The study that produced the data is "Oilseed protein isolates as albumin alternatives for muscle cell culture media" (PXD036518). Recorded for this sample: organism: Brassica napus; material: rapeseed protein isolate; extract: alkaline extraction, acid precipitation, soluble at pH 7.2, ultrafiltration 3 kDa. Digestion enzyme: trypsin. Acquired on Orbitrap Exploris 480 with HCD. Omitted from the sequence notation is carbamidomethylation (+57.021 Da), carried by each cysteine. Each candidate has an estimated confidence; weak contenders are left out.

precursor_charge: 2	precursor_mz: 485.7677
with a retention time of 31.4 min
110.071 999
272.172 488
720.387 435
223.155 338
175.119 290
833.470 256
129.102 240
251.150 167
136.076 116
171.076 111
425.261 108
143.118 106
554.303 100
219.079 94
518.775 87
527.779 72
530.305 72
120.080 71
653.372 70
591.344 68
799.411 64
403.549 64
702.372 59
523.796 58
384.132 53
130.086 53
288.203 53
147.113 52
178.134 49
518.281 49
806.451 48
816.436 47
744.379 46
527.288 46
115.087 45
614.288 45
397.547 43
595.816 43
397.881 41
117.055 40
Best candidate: HIETTITR (tentative, 50%); or HIETTLTR (tentative, 50%)
I/L variants: identical fragment masses.
Assignments (best match): 110.071 [Imm-H], 720.387 [y6], 223.155 [a2], 175.119 [y1], 833.470 [y7], 251.150 [b2], 591.344 [y5], 702.372 [y6-H2O]